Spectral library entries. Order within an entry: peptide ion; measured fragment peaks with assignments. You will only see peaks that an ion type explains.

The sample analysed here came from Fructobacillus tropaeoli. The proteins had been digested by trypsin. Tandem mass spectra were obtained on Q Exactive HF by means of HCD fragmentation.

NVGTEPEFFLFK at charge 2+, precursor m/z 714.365
70.066 : 11 (imm(P)) / 72.081 : 42 (imm(V))
74.061 : 3 (imm(T)) / 84.045 : 3 (imm(E-18))
84.081 : 4 (imm(K-17)) / 86.097 : 21 (imm(L/I))
87.056 : 3 (a1) / 102.055 : 4 (imm(E))
120.081 : 10 (imm(F)) / 129.102 : 6 (y1-18)
130.086 : 2 (y1-17) / 141.066 : 2 (GT-18 internal)
147.113 : 7 (y1) / 159.077 : 3 (GT internal)
186.124 : 100 (a2) / 197.092 : 2 (b2-17)
199.108 : 1 (EP-28 internal) / 214.119 : 31 (b2)
227.103 : 5 (EP internal) / 254.115 : 2 (b3-17)
271.140 : 4 (b3) / 294.181 : 7 (y2)
354.179 : 2 (b4-18) / 372.192 : 1 (b4)
374.171 : 6 (PEF internal) / 407.264 : 4 (y3)
483.220 : 2 (b5-18) / 521.241 : 3 (PEFF internal)
554.337 : 4 (y4) / 634.325 : 2 (PEFFL internal)
701.406 : 2 (y5) / 927.496 : 1 (y7)
Confidence in the match: 0.99

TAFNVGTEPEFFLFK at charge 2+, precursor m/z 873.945
70.066 : 43 (imm(P)) / 72.081 : 51 (imm(V))
74.061 : 12 (a1) / 84.045 : 9 (imm(E-18))
84.081 : 10 (imm(K-17)) / 86.097 : 78 (imm(L/I))
87.056 : 5 (imm(N)) / 102.055 : 8 (imm(E))
120.081 : 100 (imm(F)) / 129.102 : 10 (y1-18)
130.086 : 8 (y1-17) / 145.097 : 21 (a2)
147.113 : 17 (y1) / 155.081 : 4 (b2-18)
173.092 : 32 (b2) / 186.124 : 14 (NV-28 internal)
214.118 : 10 (NV internal) / 227.102 : 6 (EP internal)
234.124 : 4 (FN-28 internal) / 262.118 : 49 (FN internal)
294.181 : 12 (y2) / 320.160 : 14 (b3)
333.153 : 5 (AFN internal) / 407.264 : 8 (y3)
434.205 : 16 (b4) / 516.247 : 4 (b5-17)
533.274 : 4 (b5)
Confidence in the match: 0.99